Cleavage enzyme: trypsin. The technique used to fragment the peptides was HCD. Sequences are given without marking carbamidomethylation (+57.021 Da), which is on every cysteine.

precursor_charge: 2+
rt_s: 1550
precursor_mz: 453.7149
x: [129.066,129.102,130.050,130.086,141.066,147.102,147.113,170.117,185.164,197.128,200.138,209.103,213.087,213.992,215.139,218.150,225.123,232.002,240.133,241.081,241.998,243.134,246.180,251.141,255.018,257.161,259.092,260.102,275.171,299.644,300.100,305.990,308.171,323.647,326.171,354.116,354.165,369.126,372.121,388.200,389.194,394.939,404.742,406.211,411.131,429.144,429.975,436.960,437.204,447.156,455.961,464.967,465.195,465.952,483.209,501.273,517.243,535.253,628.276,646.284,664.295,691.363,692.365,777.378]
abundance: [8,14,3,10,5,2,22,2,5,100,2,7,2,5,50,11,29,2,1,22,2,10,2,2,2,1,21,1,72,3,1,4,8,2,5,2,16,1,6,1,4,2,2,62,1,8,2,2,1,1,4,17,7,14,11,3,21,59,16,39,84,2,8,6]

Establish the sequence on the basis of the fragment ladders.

The neutral mass of the precursor (m/z 453.7149, 2+) is 905.415 Da.

y-ion ladder, read starting at the C-terminus, from H2O plus a proton (19.018):
y1 147.113: +128.095 = K
y2 218.150: +71.037 = A
y3 275.171: +57.021 = G
y4 406.211: +131.040 = M
y5 535.253: +129.042 = E
y6 664.295: +129.042 = E
y7 777.378: +113.083 = L/I
Step from the final y ion to the whole peptide (MH+): 129.04 = E

For the matched peptide, ELEEMGAK, the calculated mass is 905.416 Da. Caveat: nothing in these steps tells L from I.

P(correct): 99%
Marked peaks: 664.295 = y6; 275.171 = y3; 406.211 = y4; 535.253 = y5; 215.139 = a2; 646.284 = y6-H2O; 225.123 = b2-H2O; 241.081 = int EE-H2O; 147.113 = y1; 517.243 = y5-H2O; 259.092 = int EE; 354.165 = b3-H2O; 129.102 = y1-H2O; 218.150 = y2; 483.209 = b4-H2O; 130.086 = y1-NH3; 243.134 = b2; 129.066 = int GA; 777.378 = y7; 389.194 = y7(2+); 323.647 = y6-H2O(2+); 200.138 = y2-H2O; 447.156 = int EEMG; 388.200 = y4-H2O; 257.161 = y3-H2O